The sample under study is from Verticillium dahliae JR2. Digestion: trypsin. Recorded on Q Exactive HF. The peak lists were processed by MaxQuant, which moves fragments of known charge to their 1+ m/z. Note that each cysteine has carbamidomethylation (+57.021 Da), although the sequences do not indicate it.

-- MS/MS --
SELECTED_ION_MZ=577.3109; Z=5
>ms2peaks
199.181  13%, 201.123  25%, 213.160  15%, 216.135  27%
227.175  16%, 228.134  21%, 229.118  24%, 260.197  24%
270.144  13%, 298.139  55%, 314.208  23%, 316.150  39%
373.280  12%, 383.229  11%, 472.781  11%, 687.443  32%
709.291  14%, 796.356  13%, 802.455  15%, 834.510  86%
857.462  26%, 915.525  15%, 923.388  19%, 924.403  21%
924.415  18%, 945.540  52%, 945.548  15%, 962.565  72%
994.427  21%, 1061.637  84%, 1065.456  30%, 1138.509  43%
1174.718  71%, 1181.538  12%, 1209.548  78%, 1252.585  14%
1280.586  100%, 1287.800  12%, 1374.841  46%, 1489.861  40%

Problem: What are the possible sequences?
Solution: SKGGDVDHQVDAALDSLLVQFGKEILK 99%

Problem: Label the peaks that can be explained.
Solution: 199.18 int(LL-CO), 201.12 int(SL), 213.16 int(LV), 216.14 b2, 227.18 int(LL), 228.13 int(QV), 229.12 int(LD), 260.20 y2, 298.14 int(LDS-H2O), 314.21 int(SLL), 316.15 int(LDS), 373.28 y3, 472.78 y8-H2O²⁺, 687.44 y6, 796.36 b8, 834.51 y7, 924.42 b9, 945.54 y8-NH3, 962.57 y8, 1061.64 y9, 1138.51 b11, 1174.72 y10, 1209.55 b12, 1252.59 a13, 1280.59 b13, 1287.80 y11, 1374.84 y12, 1489.86 y13

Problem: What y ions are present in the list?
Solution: y2, y3, y6, y7, y8, y9, y10, y11, y12 and y13.

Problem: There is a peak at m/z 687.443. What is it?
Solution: The annotation at m/z 687.443 is y6, which stands for the last 6 residues (GKEILK), charge 1+.

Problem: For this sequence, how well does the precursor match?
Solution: m/z calculated: 577.3110. Resulting error: -0.1 ppm.

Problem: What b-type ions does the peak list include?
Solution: b2, b8, b9, b11, b12 and b13.